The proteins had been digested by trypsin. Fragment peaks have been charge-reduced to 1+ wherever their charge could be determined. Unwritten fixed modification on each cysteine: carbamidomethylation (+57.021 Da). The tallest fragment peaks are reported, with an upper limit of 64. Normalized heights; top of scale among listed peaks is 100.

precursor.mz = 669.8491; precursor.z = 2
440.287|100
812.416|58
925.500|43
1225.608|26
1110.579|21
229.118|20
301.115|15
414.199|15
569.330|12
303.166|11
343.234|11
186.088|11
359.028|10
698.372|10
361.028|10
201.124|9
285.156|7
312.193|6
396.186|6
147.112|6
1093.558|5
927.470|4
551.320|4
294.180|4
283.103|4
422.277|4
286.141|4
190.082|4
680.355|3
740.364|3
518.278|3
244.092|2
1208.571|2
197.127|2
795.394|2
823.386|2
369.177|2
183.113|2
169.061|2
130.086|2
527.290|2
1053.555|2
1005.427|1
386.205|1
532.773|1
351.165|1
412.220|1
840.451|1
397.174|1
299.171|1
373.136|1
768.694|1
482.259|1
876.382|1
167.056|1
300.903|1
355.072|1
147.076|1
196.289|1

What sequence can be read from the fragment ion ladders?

The 2+ precursor ion, m/z 669.8491, has neutral mass 1337.684 Da.

y ions: C-terminus first, starting mass water plus a proton (19.018):
y1 147.112: +128.094 = K
y3 343.234: +196.122 = a gap that could be P + V
y4 440.287: +97.053 = P
y5 569.330: +129.043 = E
y6 698.372: +129.042 = E
y7 812.416: +114.044 = N
y8 925.500: +113.084 = L/I
y9 1053.555: +128.055 = Q
y10 1110.579: +57.024 = G
y11 1225.608: +115.029 = D
From the last y ion up to MH+: 113.08 = L/I

The b-ion series, read from the N-terminus, with a start of 1.007 (one proton):
b2 229.118: +228.111 = a gap that could be D + L/I, or E + V, or M + P
b3 286.141: +57.023 = G
b4 414.199: +128.058 = Q

Together the steps give LDGQLNEEP[gap 196.122]K, with each open stretch written as its mass. I and L are not distinguished.

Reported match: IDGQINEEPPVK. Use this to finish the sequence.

The gap of 196.122 is PV, calculated 196.121.
The whole peptide comes to 1337.683 Da, against 1337.684 measured.

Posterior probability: 99%
Peak assignments:
y1-17: 130.086
y1: 147.112
internal GQ: 186.088
internal PV: 197.127
a2: 201.124
b2: 229.118
internal NE: 244.092
b3: 286.141
internal PPV: 294.180
internal GQI: 299.171
internal DGQ: 301.115
y3: 343.234
internal NEE: 373.136
a4: 386.205
b4-18: 396.186
b4-17: 397.174
b4: 414.199
y4-18: 422.277
y4: 440.287
y9-18^2: 518.278
y5-18: 551.320
y5: 569.330
y6: 698.372
y7-17: 795.394
y7: 812.416
y8: 925.500
y9: 1053.555
y10-17: 1093.558
y10: 1110.579
y11-17: 1208.571
y11: 1225.608